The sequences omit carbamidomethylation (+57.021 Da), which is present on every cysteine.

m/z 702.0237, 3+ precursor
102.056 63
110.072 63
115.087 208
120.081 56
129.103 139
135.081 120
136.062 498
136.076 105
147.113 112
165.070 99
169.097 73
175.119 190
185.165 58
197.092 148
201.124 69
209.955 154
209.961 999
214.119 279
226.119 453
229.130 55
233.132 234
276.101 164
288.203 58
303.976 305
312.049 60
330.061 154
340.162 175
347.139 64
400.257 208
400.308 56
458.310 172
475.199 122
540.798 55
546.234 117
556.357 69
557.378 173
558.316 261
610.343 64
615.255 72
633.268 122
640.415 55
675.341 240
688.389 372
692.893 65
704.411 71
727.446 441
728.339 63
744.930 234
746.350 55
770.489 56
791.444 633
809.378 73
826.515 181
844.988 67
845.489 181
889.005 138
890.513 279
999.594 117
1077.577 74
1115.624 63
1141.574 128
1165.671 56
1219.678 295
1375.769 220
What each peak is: y1 = 175.119; y2 = 288.203; y4 = 458.310; y5 = 557.378; y6 = 704.411; y7 = 791.444; y8 = 890.513; y10 = 1115.624; y10^2 = 558.316; b2 = 276.101; b3 = 347.139; b4 = 475.199; b5 = 546.234; b6 = 633.268; b7 = 746.350; y6-CH4SO = 640.415; y7-CH4SO = 727.446; y8-CH4SO = 826.515; y12-CH4SO = 1165.671; b6-H2O = 615.255; b7-H2O = 728.339; internal GGPQ = 340.162; imm. E = 102.056
Leading candidate: M(ox)QAQASIEGGPQVSM(ox)VGLLR
Estimated confidence: 99%
Chemical formula: C87H150N26O30S2
Calculated monoisotopic mass: 2103.0453 Da
Explained intensity: 34%
Source protein: Mitochondrial adenyl nucleotide antiporter SLC25A23 (Slc25a23, Q6GQS1)
Organism: Mus musculus
Measured neutral mass: 2103.049 Da
Stretches of unproven order: M1-Q2, E8-G10, P11-Q12, G17-L18
Probably co-isolated: VNNSSLIGVGYTQTLRPGVK (3+, m/z 701.73): y1 = 147.113; b2 = 214.119; y4 = 400.257; y5 = 556.357; y7 = 770.489; y9 = 999.594; y11 = 1219.678; y13 = 1375.769

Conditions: The sample was prepared from Mus musculus. Experimental condition: material: brain hemisphere dissociated cells; genotype: wild type (R6/2 littermate); treatment: not cross-linked; extract: oligo(dT) pull-down of RNA-bound peptides; method: Q Exactive HF, C18 nanoLC, DDA. Protease: trypsin. Fragmentation was done with HCD.